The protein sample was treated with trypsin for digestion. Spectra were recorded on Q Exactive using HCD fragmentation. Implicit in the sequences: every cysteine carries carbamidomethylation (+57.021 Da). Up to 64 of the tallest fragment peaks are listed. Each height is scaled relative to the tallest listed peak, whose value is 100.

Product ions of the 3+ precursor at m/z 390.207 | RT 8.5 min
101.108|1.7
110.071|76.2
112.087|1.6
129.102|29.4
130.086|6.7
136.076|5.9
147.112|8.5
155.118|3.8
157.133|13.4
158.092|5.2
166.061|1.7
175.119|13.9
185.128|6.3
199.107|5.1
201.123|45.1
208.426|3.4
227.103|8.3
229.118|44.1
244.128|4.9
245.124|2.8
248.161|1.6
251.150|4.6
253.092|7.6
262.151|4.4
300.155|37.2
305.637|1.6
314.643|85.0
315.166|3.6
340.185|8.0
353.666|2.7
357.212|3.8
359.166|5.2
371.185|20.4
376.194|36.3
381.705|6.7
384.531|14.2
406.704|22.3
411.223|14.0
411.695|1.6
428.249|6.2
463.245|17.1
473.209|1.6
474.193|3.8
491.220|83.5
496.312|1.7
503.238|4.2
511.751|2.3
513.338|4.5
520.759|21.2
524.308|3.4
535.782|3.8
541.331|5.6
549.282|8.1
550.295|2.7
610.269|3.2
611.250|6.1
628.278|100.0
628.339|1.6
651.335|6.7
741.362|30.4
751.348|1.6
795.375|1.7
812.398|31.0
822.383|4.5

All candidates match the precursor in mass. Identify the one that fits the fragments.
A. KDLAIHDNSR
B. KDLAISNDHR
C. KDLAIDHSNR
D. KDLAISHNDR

KDLAIHDNSR, choice A. In terms of matched b and y ions, the counts are 16 for A, 13 for B, 14 for C and 13 for D.

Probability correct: 99%
Fragment assignments:
ion	m/z
y(1) +R	175.12
y(2) +S	262.15
y(3) +N	376.19
y(4) +D	491.22
y(5) +H	628.28
y(5) 2+	314.64
y(6) +I	741.36
y(6) 2+	371.19
y(7) +A	812.40
y(7) 2+	406.70
y(8) 2+ +L	463.25
y(9) 2+ +D	520.76
b(2) +KD	244.13
b(3) +L	357.21
b(4) +A	428.25
b(5) +I	541.33
y(1)-NH3	158.09
y(2)-NH3	245.12
y(3)-NH3	359.17
y(4)-H2O	473.21
y(4)-NH3	474.19
y(5)-H2O	610.27
y(5)-NH3	611.25
y(5)-H2O 2+	305.64
y(7)-NH3	795.38
y(9)-H2O 2+	511.75
b(2)-NH3	227.10
b(3)-NH3	340.19
b(4)-NH3	411.22
b(5)-NH3	524.31
a(1)	101.11
a(5)	513.34
p-NH3 3+	384.53
int(LA-CO)	157.13
int(LA)	185.13
int(DL-CO)	201.12
int(DL)	229.12
int(IH)	251.15
int(HD)	253.09
int(DLA)	300.16
Imm-H	110.07
Imm-R-NH3	112.09